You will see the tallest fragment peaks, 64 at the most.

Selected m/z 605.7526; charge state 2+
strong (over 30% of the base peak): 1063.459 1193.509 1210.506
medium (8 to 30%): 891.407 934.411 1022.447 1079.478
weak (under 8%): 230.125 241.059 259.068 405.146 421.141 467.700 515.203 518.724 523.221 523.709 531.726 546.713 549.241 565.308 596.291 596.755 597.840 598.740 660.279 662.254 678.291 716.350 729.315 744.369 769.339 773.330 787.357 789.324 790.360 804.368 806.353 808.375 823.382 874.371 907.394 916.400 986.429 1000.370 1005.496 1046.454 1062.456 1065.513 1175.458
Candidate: MGMTKEQQEE
Estimated confidence: secure, 99%
Precursor error: -8.2 ppm | Bond coverage: 9 of 9 | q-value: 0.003 | From protein: Troponin T, skeletal muscle (tnt-4, K8ERV5) | Position in protein: 211-220 | Protein's organism: Caenorhabditis elegans | Observed mass: 1209.491 Da
Labelled peaks: 662.254 y5+ | 790.360 y6+ | 891.407 y7+ | 1022.447 y8+ | 1079.478 y9+ | 678.291 b6+ | 806.353 b7+ | 934.411 b8+ | 1063.459 b9+ | 515.203 y4-H2O+ | 773.330 y6-NH3+ | 874.371 y7-NH3+ | 1062.456 y9-NH3+ | 531.726 y9-NH3++ | 660.279 b6-H2O+ | 789.324 b7-NH3+ | 916.400 b8-H2O+ | 523.221 b9-H2O++ | 596.755 precursor-H2O++ | 1210.506 precursor+

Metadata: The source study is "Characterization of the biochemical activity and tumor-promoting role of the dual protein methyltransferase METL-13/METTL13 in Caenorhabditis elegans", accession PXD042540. Sample organism: Caenorhabditis elegans. The digest was prepared with Glu-C.